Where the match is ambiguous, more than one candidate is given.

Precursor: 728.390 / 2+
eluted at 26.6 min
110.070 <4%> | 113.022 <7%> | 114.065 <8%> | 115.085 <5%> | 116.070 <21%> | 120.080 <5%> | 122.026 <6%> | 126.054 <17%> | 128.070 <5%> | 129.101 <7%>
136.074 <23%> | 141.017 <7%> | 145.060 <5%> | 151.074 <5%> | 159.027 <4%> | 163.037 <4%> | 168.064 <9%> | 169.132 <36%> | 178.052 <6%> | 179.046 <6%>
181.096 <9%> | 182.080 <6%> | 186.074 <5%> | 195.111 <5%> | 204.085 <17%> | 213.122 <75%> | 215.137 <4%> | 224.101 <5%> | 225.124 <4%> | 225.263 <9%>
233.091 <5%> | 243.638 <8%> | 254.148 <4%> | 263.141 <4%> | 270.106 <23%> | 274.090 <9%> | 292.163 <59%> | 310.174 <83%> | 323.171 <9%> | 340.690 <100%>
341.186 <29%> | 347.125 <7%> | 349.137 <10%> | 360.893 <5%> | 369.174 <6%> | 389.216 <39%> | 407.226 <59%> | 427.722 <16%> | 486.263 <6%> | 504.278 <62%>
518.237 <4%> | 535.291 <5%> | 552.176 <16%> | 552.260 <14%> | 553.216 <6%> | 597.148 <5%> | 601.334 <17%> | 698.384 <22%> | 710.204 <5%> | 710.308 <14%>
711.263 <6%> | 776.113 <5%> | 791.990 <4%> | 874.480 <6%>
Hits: {"KC[+57.0215]LLAGDPPPPPPP": "30%", "[+43.0058]-TEKKDLPPPPPPP": "30%", "PPPPPPPSGQPPPPP": "25%"}
The fragments do not clearly separate these candidates.
Observed mass: 1454.765 Da
Fragment ions, taking the likeliest candidate:
- 116.070: y1
- 213.122: y2
- 310.174: y3
- 407.226: y4
- 504.278: y5
- 601.334: y6
- 698.384: y7
- 195.111: y2-H2O
- 292.163: y3-H2O
- 389.216: y4-H2O
- 270.106: int GDP

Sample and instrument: The sample was obtained from Homo sapiens. Sample conditions: material: urine; clinical group: healthy; extract: endogenous peptide fraction (ultrafiltrate); fraction: fraction 3-5; method: LC-MS/MS, Q Exactive. Ions fragmented via HCD.